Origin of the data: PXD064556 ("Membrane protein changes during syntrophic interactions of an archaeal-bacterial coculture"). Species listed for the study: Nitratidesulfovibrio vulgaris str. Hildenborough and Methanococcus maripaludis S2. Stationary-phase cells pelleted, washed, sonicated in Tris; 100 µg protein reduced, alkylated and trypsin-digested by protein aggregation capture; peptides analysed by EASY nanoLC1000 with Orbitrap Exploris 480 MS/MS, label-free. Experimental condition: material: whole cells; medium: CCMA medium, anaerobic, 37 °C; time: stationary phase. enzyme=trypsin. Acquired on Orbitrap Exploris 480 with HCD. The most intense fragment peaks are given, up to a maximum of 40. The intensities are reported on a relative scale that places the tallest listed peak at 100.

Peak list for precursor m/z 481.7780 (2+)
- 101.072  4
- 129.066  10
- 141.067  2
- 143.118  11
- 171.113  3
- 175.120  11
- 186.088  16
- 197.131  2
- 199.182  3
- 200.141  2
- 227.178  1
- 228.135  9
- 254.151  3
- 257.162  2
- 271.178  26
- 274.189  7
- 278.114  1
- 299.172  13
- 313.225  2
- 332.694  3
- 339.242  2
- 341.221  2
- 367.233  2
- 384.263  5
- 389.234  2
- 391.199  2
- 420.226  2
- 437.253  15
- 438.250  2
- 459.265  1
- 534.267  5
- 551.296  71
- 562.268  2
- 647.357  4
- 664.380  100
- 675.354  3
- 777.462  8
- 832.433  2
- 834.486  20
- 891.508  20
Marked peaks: y1 +R at 175.12, y2 +V at 274.19, y3 +Y at 437.25, y4 +N at 551.30, y5 +L at 664.38, y5²⁺ at 332.69, y6 +L at 777.46, y6²⁺ at 389.23, y7 +G at 834.49, y8 +G at 891.51, b2 +AG at 129.07, b3 +G at 186.09, b4 +L at 299.17, y2-NH3 at 257.16, y3-NH3 at 420.23, y4-NH3 at 534.27, y5-NH3 at 647.36, a2 at 101.07, a4 at 271.18, int GL-CO at 143.12, int GL at 171.11, int LL-CO at 199.18, int LN-CO at 200.14, int LL at 227.18, int LN at 228.14, int NY at 278.11, int LLN at 341.22, int LNY at 391.20
Candidate sequences: {"AGGLLNYVR": "99%"}
Modified residues: none
Calculated mass: 961.5345 Da
Precursor error: +7.2 ppm
Intensity explained: 93%
Backbone bonds with an ion: 8 of 8
Species: Nitratidesulfovibrio vulgaris
Observed mass: 961.541 Da